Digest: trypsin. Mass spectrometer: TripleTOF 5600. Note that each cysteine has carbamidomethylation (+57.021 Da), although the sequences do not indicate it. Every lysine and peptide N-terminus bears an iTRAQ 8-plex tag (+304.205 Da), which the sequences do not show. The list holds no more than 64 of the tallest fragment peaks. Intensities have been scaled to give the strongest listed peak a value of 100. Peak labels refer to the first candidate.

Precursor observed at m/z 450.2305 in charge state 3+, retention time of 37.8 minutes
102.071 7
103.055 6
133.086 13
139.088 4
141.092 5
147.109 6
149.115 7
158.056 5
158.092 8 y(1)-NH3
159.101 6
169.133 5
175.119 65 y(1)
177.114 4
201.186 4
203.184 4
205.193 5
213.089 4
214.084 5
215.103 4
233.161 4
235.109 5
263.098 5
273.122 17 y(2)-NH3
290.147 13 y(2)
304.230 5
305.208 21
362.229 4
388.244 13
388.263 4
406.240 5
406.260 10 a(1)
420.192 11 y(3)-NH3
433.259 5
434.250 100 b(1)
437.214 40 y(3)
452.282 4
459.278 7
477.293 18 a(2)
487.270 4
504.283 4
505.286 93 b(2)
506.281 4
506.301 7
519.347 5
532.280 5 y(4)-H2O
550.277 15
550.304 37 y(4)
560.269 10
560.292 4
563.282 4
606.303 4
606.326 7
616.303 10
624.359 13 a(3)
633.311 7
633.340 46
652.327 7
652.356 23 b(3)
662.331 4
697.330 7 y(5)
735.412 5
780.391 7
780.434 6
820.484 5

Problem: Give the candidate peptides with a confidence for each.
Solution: EAFM(+15.99)LFDR
Certainty: 0.99
Also possible: none close

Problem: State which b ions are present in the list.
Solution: b1, b2 and b3.

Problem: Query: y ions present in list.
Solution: y1, y2, y3, y4 and y5.

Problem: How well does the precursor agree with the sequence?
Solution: Referenced to the computed m/z of 450.2339, the error is -7.6 ppm.